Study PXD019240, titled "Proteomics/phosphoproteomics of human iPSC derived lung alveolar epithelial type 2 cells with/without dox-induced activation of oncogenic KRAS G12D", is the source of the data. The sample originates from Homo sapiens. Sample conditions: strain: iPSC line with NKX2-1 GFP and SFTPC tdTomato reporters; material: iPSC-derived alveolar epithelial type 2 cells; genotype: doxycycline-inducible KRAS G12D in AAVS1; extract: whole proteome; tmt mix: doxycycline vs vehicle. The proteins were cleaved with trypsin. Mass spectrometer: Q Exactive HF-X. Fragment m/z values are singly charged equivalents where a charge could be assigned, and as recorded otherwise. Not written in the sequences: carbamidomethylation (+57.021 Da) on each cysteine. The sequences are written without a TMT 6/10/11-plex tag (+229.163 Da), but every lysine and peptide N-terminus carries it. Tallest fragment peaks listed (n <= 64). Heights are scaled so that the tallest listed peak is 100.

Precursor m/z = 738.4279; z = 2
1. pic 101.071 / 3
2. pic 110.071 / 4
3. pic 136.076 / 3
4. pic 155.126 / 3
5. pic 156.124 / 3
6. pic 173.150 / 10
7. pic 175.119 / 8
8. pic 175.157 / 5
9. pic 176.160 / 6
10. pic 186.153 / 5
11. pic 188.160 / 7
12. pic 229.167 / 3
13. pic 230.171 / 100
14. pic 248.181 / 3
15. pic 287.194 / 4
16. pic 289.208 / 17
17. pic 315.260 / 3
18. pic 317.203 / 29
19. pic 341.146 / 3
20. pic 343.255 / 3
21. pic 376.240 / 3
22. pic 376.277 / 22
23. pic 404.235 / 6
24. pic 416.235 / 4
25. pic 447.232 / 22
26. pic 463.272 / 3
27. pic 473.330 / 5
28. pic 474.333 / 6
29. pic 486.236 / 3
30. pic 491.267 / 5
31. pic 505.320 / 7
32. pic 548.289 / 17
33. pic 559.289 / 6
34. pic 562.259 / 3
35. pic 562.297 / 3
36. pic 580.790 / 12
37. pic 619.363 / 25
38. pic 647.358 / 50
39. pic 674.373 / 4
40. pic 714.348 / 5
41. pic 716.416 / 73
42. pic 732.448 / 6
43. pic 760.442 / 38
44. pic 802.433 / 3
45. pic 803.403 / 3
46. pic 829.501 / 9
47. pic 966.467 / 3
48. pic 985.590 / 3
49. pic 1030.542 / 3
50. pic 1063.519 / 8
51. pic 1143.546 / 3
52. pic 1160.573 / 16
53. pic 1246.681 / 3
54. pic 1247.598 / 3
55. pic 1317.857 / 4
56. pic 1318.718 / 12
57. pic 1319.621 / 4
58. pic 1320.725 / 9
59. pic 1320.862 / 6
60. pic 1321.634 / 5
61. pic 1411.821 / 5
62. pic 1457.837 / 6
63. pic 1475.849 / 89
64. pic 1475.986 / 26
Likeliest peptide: SSSGVIPNEK - secure, 99%
Theoretical neutral mass: 1474.8397 Da; Bond coverage: 9 of 9; Source protein: Elongation factor G, mitochondrial (GFM1, Q96RP9); Protein positions: 36-45; Order taken from the database: none
Fragment ions: 230.17 cleaved tag | 289.21 a1+ | 317.20 b1+ | 341.15 internal PNE | 376.24 a2+ | 376.28 y1+ | 404.24 b2+ | 463.27 a3+ | 491.27 b3+ | 505.32 y2+ | 548.29 b4+ | 619.36 y3+ | 647.36 b5+ | 716.42 y4+ | 732.45 a6+ | 760.44 b6+ | 829.50 y5+ | 985.59 y7+ | 1475.85 precursor+